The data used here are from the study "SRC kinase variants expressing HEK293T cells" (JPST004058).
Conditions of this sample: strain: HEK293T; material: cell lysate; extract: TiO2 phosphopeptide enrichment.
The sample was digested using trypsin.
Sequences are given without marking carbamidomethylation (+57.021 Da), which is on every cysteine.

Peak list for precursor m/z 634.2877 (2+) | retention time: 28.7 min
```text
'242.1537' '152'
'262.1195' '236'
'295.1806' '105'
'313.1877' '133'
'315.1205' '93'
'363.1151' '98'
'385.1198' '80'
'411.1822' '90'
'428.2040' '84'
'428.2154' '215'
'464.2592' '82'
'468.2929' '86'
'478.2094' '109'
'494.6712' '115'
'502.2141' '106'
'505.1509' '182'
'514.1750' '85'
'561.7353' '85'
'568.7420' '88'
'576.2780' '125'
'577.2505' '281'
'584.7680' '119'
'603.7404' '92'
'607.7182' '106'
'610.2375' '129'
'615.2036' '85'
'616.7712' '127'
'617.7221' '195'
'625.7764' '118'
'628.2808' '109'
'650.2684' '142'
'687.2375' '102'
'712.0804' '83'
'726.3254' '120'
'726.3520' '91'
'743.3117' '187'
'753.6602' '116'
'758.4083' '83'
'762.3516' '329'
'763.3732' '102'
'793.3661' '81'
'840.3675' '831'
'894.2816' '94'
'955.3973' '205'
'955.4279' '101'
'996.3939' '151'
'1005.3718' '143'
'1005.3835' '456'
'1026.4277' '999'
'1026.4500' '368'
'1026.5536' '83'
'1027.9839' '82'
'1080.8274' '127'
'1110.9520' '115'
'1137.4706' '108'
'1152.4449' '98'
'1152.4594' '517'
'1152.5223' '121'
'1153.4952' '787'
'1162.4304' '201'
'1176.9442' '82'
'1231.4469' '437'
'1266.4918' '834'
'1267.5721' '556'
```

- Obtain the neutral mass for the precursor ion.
  It comes to 1266.561 Da, via (m/z − 1.00728) × 2.

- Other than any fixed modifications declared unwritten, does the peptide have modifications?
  Yes, as follows: phosphorylation on Y7.

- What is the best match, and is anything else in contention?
  IQADPDY(ph)LPR, 99%

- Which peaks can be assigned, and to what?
  242.1537 [b(2)]; 295.1806 [b(3)-H2O]; 313.1877 [b(3)]; 411.1822 [b(4)-NH3]; 428.2154 [b(4)]; 568.7420 [y(9)-H2O 2+]; 625.7764 [p-NH3 2+]; 628.2808 [y(4)]; 743.3117 [y(5)]; 840.3675 [y(6)]; 955.3973 [y(7)]; 996.3939 [b(8)]; 1026.4277 [y(8)]; 1137.4706 [y(9)-NH3]; 1267.5721 [p]

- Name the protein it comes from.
  Dual specificity testis-specific protein kinase 2 (TESK2, Q96S53), residues 253 to 262.

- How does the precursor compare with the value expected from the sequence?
  Referenced to the computed m/z of 634.2896, the error is -2.9 ppm.

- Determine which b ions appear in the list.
  b2, b3, b4 and b8.

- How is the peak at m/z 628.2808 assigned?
  Ion y(4) is the peak at m/z 628.2808: the last 4 residues (YLPR), charge 1+.